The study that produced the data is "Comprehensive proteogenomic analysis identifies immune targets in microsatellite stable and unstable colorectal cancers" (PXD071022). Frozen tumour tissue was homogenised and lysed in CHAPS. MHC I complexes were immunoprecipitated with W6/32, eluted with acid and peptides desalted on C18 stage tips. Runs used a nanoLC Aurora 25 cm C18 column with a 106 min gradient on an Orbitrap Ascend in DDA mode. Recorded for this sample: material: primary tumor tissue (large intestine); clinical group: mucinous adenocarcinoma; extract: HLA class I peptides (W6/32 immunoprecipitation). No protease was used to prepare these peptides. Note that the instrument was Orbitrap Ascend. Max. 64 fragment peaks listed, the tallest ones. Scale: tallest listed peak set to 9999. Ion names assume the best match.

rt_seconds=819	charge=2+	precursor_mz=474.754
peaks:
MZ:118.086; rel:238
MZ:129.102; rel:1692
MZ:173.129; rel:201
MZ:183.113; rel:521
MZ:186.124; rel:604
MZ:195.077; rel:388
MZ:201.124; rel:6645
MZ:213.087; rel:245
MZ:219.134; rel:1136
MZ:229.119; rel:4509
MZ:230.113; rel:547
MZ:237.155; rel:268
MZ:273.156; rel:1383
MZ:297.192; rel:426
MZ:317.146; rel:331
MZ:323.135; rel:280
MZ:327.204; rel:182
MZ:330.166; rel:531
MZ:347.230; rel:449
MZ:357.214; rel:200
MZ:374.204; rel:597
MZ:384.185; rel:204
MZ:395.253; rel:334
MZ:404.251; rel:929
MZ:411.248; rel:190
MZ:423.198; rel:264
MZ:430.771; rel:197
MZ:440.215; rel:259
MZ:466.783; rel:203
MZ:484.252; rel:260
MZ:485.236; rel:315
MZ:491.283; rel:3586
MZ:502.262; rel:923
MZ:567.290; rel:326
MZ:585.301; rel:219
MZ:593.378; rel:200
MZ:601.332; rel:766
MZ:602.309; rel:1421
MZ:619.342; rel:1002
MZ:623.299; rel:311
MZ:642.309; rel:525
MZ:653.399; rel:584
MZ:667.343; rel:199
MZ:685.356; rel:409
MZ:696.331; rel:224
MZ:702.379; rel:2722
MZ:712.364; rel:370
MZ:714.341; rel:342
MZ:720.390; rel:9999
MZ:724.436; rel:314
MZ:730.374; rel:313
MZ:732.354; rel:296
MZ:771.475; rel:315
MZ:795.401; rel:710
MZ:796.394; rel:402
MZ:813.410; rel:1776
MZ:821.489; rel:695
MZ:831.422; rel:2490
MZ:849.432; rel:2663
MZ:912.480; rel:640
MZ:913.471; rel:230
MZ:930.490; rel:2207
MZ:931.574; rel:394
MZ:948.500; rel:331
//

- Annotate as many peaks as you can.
  720.390 y7 | 201.124 a2 | 229.119 b2 | 491.283 y5 | 702.379 y7-H2O | 849.432 y8 | 831.422 b8 | 813.410 b8-H2O | 602.309 y6-NH3 | 273.156 internal SGK | 219.134 y2 | 619.342 y6 | 404.251 y4 | 601.332 y6-H2O | 186.124 internal GK | 374.204 internal SGKT | 230.113 internal TQ | 330.166 b3 | 347.230 y3 | 712.364 b7-H2O | 948.500 parent | 317.146 internal TQS | 730.374 b7 | 440.215 b4-H2O | 118.086 y1

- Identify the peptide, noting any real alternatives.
  1. VETQSGKTV (confidence 0.99)
Likely co-fragmented peptide: KPAPAKPVAA, charge 2, m/z 475.30; its peaks: 297.192 b3 | 357.214 y4 | 593.378 b6 | 653.399 y7 | 724.436 y8 | 821.489 y9